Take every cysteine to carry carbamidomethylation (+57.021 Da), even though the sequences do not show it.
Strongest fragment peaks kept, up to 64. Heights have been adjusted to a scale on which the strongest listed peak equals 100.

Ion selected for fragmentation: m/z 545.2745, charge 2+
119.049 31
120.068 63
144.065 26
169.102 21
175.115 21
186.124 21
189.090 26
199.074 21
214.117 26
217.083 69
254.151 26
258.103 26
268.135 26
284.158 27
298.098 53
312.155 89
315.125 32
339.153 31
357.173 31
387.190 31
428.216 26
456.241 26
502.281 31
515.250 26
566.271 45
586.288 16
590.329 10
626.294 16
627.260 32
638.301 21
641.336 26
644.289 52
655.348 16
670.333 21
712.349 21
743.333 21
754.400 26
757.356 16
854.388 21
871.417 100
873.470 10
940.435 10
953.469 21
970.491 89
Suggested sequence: DTLGQEINVT (99%)
Modified residues: none
Formula: C45H76N12O19
Share of listed intensity explained: 48%
Bonds covered: 6 of 9
Termini: one end was not made by the enzyme
Residues the ladder does not order: D1-T2, L3-G4, I7-N8
Assigned peaks:
871.417,b(8)
312.155,b(3)-H2O
970.491,b(9)
217.083,b(2)
120.068,y(1)
644.289,b(6)
627.260,b(6)-NH3
387.190,b(4)
189.090,a(2)
428.216,int(LGQE)
515.250,b(5)
199.074,b(2)-H2O
854.388,b(8)-NH3
953.469,b(9)-NH3
873.470,y(8)

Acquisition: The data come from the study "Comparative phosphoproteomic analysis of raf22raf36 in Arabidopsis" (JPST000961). The material is from Arabidopsis thaliana. Phosphopeptide-enriched protein digests from Arabidopsis plants analysed by LC-MS/MS on a TripleTOF 5600. Peptides were produced with trypsin as the protease. Mass spectrometer used: TripleTOF 5600.